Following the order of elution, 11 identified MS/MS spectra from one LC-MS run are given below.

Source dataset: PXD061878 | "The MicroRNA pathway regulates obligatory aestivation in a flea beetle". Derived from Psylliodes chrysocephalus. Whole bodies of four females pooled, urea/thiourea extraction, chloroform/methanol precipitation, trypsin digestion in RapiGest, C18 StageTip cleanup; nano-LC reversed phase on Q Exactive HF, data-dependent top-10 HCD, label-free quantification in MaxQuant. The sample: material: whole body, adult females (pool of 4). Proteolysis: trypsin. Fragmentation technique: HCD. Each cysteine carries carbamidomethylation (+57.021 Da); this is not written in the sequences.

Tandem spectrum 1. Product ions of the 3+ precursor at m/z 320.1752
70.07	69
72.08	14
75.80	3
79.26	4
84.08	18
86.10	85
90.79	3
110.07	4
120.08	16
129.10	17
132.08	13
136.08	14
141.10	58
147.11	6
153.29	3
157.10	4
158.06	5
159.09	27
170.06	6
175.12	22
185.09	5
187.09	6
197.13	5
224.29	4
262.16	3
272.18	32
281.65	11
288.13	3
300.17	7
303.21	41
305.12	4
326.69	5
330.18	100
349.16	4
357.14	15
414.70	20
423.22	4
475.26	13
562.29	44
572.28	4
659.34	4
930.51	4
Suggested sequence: LWPSGDKR
Est. probability: 0.99
Runners-up: none close
Chemical formula: C43H67N13O12
Measured neutral mass: 957.504 Da
Interpreted peaks: {"70.07": "imm. P", "84.08": "imm. K-17", "86.10": "imm. L/I", "157.10": "int. PS-28", "159.09": "imm. W", "175.12": "y1", "185.09": "int. PS", "272.18": "a2", "281.65": "y5^2", "300.17": "b2", "303.21": "y2", "330.18": "y6^2", "357.14": "int. PSGD", "414.70": "y7-17^2", "423.22": "y7^2", "475.26": "y4", "562.29": "y5", "659.34": "y6"}

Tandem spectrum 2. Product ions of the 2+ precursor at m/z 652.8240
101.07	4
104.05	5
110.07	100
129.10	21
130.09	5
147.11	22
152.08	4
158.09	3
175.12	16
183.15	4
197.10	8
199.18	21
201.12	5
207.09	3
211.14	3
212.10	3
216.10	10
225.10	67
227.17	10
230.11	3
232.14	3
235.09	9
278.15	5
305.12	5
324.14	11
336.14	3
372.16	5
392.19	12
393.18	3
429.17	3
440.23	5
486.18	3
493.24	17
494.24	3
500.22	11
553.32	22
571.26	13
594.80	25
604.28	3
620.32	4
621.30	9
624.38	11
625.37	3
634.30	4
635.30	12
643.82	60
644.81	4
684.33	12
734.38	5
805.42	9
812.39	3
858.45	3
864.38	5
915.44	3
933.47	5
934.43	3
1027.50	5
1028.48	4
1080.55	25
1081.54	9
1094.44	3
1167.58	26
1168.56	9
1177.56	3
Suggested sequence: HSFQALQTNMK
Est. probability: 0.99
Runners-up: none close
Chemical formula: C56H89N17O17S
Measured neutral mass: 1303.633 Da
Interpreted peaks: {"101.07": "imm. Q", "104.05": "imm. M", "110.07": "imm. H", "129.10": "y1-18", "130.09": "y1-17", "147.11": "y1", "197.10": "a2", "207.09": "b2-18", "212.10": "int. QT-18", "216.10": "int. TN", "225.10": "b2", "230.11": "int. QT", "278.15": "y2", "372.16": "b3", "392.19": "y3", "493.24": "y4", "500.22": "b4", "571.26": "b5", "604.28": "y5-17", "621.30": "y5", "643.82": "parent-18^2", "684.33": "b6", "734.38": "y6", "805.42": "y7", "812.39": "b7", "933.47": "y8", "1027.50": "b9", "1080.55": "y9", "1167.58": "y10"}

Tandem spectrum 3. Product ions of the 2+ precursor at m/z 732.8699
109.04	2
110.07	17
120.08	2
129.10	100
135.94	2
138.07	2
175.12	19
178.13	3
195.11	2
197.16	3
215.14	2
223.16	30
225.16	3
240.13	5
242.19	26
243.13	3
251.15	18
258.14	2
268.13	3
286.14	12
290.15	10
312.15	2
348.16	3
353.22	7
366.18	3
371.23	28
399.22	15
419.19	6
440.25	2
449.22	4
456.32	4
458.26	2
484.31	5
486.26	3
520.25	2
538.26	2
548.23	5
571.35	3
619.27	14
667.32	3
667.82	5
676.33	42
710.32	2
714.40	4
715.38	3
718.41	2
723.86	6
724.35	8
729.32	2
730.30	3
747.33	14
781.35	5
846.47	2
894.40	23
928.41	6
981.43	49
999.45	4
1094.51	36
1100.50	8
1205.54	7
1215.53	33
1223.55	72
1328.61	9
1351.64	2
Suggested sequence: IKELSFQAEEDR
Est. probability: 0.99
Runners-up: none close
Chemical formula: C63H101N17O23
Measured neutral mass: 1463.725 Da
Interpreted peaks: {"120.08": "imm. F", "175.12": "y1", "215.14": "int. EL-28", "225.16": "b2-17", "240.13": "int. KE-18", "242.19": "b2", "243.13": "int. EL", "258.14": "int. KE", "290.15": "y2", "353.22": "b3-18", "371.23": "b3", "419.19": "y3", "456.32": "a4", "458.26": "int. KELS", "484.31": "b4", "548.23": "y4", "571.35": "b5", "619.27": "y5", "667.32": "y11-18^2", "667.82": "y11-17^2", "676.33": "y11^2", "718.41": "b6", "723.86": "parent-18^2", "724.35": "parent-17^2", "729.32": "y6-18", "730.30": "y6-17", "747.33": "y6", "846.47": "b7", "894.40": "y7", "981.43": "y8", "1094.51": "y9", "1205.54": "y10-18", "1223.55": "y10", "1351.64": "y11"}

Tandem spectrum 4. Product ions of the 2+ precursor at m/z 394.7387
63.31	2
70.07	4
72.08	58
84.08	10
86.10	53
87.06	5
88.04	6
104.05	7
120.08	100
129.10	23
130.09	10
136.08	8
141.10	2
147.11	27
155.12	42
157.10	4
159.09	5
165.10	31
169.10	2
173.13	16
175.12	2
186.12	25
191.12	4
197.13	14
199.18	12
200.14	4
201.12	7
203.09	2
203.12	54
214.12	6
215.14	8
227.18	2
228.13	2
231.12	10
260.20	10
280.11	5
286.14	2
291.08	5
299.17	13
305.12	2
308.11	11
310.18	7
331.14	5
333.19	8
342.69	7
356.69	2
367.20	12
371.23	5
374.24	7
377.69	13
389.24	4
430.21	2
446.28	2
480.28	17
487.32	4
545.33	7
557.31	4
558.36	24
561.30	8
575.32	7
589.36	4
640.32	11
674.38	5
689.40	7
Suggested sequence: VMAINIK
Est. probability: 0.99
Runners-up: none close
Chemical formula: C35H65N9O9S
Measured neutral mass: 787.463 Da
Interpreted peaks: {"72.08": "imm. V", "84.08": "imm. K-17", "86.10": "imm. L/I", "87.06": "imm. N", "104.05": "imm. M", "129.10": "y1-18", "130.09": "y1-17", "147.11": "y1", "203.12": "a2", "231.12": "b2", "260.20": "y2", "299.17": "int. AIN", "374.24": "y3", "430.21": "int. MAIN", "487.32": "y4", "558.36": "y5", "689.40": "y6"}

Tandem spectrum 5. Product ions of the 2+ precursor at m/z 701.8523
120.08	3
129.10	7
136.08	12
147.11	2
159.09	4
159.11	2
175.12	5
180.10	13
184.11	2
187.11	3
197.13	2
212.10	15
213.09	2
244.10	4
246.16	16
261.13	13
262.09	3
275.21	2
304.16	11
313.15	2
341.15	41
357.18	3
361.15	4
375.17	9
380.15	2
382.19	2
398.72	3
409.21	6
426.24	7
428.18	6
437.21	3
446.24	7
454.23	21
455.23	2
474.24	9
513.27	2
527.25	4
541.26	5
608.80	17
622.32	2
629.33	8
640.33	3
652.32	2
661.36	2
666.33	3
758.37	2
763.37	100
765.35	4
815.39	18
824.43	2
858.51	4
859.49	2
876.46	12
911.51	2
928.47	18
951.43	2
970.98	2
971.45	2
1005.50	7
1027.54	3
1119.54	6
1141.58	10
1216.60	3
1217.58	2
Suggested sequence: VSPNEIPSAFDAR
Est. probability: 0.99
Runners-up: none close
Chemical formula: C61H95N17O21
Measured neutral mass: 1401.690 Da
Interpreted peaks: {"120.08": "imm. F", "159.11": "a2", "175.12": "y1", "187.11": "b2", "246.16": "y2", "341.15": "int. PNE", "357.18": "int. NEI", "382.19": "y7^2", "428.18": "int. SPNE", "454.23": "int. PNEI", "527.25": "b5", "608.80": "y11^2", "622.32": "b6-18", "640.33": "b6", "652.32": "y12^2", "666.33": "y6", "763.37": "y7", "876.46": "y8", "1005.50": "y9", "1119.54": "y10", "1216.60": "y11"}

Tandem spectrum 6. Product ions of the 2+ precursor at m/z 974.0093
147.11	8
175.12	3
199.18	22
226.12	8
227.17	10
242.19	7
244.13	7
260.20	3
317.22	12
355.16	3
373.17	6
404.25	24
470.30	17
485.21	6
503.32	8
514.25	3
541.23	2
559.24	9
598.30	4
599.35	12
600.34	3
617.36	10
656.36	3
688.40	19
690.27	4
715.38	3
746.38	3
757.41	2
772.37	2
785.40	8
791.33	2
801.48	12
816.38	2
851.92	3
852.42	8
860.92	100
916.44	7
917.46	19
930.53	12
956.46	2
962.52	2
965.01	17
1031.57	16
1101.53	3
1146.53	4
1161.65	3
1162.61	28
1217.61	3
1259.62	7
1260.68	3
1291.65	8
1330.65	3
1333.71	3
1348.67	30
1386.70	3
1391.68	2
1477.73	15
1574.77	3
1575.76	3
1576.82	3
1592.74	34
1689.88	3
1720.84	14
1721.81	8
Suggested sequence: IIKDEGEMTEIANVSGLK
Est. probability: 0.99
Runners-up: none close
Chemical formula: C83H143N21O30S
Measured neutral mass: 1946.004 Da
Interpreted peaks: {"147.11": "y1", "199.18": "a2", "227.17": "b2", "242.19": "y2-18", "244.13": "int. KD", "260.20": "y2", "317.22": "y3", "355.16": "int. KDE-18", "373.17": "int. KDE", "404.25": "y4", "470.30": "b4", "503.32": "y5", "599.35": "b5", "600.34": "y6-17", "617.36": "y6", "656.36": "b6", "688.40": "y7", "757.41": "a7", "772.37": "b14^2", "785.40": "b7", "801.48": "y8", "851.92": "y16-18^2", "852.42": "y16-17^2", "860.92": "y16^2", "916.44": "b8", "917.46": "y17^2", "930.53": "y9", "965.01": "parent-18^2", "1031.57": "y10", "1146.53": "b10", "1162.61": "y11", "1259.62": "b11", "1291.65": "y12", "1330.65": "b12", "1348.67": "y13", "1477.73": "y14", "1592.74": "y15", "1720.84": "y16"}

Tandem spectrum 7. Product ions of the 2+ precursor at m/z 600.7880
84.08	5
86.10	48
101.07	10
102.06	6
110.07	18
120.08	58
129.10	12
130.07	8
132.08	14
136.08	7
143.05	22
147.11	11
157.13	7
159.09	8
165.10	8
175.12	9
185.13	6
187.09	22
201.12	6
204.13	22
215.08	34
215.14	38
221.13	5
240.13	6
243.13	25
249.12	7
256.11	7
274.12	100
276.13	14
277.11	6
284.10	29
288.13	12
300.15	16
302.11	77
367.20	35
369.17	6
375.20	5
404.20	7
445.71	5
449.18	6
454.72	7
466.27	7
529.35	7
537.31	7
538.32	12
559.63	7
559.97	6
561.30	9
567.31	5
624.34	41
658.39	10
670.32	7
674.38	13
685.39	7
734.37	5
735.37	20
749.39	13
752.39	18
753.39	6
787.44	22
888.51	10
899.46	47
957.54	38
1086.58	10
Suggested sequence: DWFQGTVYGK
Est. probability: 0.99
Runners-up: none close
Chemical formula: C57H77N13O16
Measured neutral mass: 1199.561 Da
Interpreted peaks: {"84.08": "imm. K-17", "101.07": "imm. Q", "120.08": "imm. F", "129.10": "y1-18", "136.08": "imm. Y", "147.11": "y1", "159.09": "imm. W", "201.12": "int. TV", "204.13": "y2", "274.12": "a2", "276.13": "int. FQ", "284.10": "b2-18", "302.11": "b2", "367.20": "y3", "449.18": "b3", "466.27": "y4", "567.31": "y5", "624.34": "y6", "735.37": "y7-17", "752.39": "y7", "899.46": "y8"}
Probable co-eluting peptide: IEGLEELQLR [z=2] - y1 175.12, b2 243.13, b3 300.15, y4 529.35, y5 658.39, y8 957.54, y9 1086.58

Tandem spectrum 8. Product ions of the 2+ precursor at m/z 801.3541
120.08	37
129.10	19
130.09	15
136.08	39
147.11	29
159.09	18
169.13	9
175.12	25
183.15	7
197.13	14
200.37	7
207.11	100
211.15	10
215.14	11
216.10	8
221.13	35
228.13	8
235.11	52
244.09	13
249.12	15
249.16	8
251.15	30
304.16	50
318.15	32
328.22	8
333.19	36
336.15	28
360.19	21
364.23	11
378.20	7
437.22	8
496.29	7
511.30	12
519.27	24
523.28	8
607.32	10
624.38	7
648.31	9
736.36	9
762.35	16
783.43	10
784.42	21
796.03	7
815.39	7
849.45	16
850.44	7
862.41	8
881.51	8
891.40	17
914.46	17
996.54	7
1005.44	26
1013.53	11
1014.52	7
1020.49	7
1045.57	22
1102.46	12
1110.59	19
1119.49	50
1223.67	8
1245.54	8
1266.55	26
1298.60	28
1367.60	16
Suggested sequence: SFTFNNENEWWK
Est. probability: 0.99
Runners-up: none close
Chemical formula: C75H96N18O22
Measured neutral mass: 1600.694 Da
Interpreted peaks: {"120.08": "imm. F", "129.10": "y1-18", "130.09": "y1-17", "147.11": "y1", "159.09": "imm. W", "207.11": "a2", "216.10": "int. NE-28", "221.13": "int. FT-28", "235.11": "b2", "244.09": "int. NE", "249.12": "int. FT", "318.15": "b3-18", "333.19": "y2", "336.15": "b3", "519.27": "y3", "648.31": "y4", "762.35": "y5", "891.40": "y6", "1005.44": "y7", "1102.46": "y8-17", "1119.49": "y8", "1266.55": "y9", "1367.60": "y10"}
Probable co-eluting peptide: KSNLEDQVVQTNPVLEAFGNAK [z=3] - y6 607.32, y7 736.36, b7 815.39, y8 849.45, b8 914.46, b9 1013.53, y10 1045.57

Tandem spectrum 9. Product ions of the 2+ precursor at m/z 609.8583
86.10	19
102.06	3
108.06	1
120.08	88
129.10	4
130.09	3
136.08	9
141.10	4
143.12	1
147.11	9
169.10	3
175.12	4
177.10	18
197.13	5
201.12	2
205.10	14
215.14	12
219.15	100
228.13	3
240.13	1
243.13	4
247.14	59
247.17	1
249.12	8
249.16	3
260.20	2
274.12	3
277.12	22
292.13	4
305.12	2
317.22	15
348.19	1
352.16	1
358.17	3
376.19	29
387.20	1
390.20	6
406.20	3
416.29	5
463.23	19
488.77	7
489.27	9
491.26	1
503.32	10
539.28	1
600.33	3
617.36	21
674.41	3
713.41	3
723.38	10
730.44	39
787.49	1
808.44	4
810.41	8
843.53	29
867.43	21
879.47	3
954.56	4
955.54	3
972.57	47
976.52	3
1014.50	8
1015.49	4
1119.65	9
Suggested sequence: VFEILNSVGIK
Est. probability: 0.99
Runners-up: none close
Chemical formula: C57H95N13O16
Measured neutral mass: 1217.702 Da
Interpreted peaks: {"86.10": "imm. L/I", "102.06": "imm. E", "120.08": "imm. F", "129.10": "y1-18", "130.09": "y1-17", "147.11": "y1", "219.15": "a2", "228.13": "int. LN", "247.14": "b2", "249.12": "int. FE-28", "260.20": "y2", "277.12": "int. FE", "317.22": "y3", "348.19": "a3", "358.17": "b3-18", "376.19": "b3", "390.20": "int. FEI", "416.29": "y4", "489.27": "b4", "503.32": "y5", "600.33": "y6-17", "617.36": "y6", "730.44": "y7", "843.53": "y8", "954.56": "y9-18", "955.54": "y9-17", "972.57": "y9", "1119.65": "y10"}
Probable co-eluting peptide: EIPAFGLGTWK [z=2] - b2 243.13, y4 491.26, y7 808.44, y8 879.47, y9 976.52

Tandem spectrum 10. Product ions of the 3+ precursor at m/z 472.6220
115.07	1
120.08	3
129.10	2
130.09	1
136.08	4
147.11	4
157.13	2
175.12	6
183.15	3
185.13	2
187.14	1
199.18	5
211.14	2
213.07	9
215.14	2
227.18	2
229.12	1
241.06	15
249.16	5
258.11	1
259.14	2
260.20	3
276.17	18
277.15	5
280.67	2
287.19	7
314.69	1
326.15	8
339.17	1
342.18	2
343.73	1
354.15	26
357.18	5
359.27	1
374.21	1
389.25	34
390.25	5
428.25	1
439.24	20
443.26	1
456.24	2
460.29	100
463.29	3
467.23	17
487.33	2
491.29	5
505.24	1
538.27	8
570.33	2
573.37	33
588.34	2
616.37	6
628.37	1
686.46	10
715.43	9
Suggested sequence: LYLTPIVEQVIK
Est. probability: 0.90
Runners-up: none close
Chemical formula: C68H114N14O18
Measured neutral mass: 1414.844 Da
Interpreted peaks: {"129.10": "y1-18", "130.09": "y1-17", "136.08": "imm. Y", "147.11": "y1", "249.16": "a2", "260.20": "y2", "277.15": "b2", "359.27": "y3", "463.29": "y8^2", "487.33": "y4", "491.29": "b4", "570.33": "b5-18", "588.34": "b5", "616.37": "y5", "715.43": "y6"}

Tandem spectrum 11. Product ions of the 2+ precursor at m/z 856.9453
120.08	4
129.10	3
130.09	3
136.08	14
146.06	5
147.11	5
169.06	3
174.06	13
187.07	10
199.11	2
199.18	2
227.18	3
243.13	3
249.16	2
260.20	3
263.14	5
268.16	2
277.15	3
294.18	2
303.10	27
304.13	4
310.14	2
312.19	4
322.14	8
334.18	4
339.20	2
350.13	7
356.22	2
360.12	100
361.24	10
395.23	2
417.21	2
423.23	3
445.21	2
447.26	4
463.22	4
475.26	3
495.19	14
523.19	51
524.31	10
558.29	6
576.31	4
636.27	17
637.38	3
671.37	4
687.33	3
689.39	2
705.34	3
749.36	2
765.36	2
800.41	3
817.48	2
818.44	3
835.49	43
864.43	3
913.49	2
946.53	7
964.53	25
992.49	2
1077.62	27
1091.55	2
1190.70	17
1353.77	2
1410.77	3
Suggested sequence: (+42.01)-MEGYLLEPTLYTIK
Est. probability: 0.99
Runners-up: none close
Chemical formula: C80H125N15O24S
Measured neutral mass: 1711.876 Da
Interpreted peaks: {"129.10": "y1-18", "130.09": "y1-17", "136.08": "imm. Y", "146.06": "a1", "147.11": "y1", "169.06": "int. EG-18", "174.06": "b1", "187.07": "int. EG", "199.11": "int. PT", "199.18": "int. LL-28", "227.18": "int. LL", "243.13": "int. LE", "249.16": "int. YL-28", "260.20": "y2", "277.15": "int. YL", "294.18": "int. PTL-18", "303.10": "b2", "312.19": "int. PTL", "334.18": "int. GYL", "350.13": "int. EGY", "356.22": "int. LLE", "360.12": "b3", "361.24": "y3", "447.26": "int. GYLL", "463.22": "int. EGYL", "475.26": "int. PTLY", "495.19": "a4", "523.19": "b4", "524.31": "y4", "576.31": "int. PTLYT", "636.27": "b5", "689.39": "int. PTLYTI", "749.36": "b6", "817.48": "y7-18", "835.49": "y7", "946.53": "y8-18", "964.53": "y8", "1077.62": "y9", "1190.70": "y10", "1353.77": "y11"}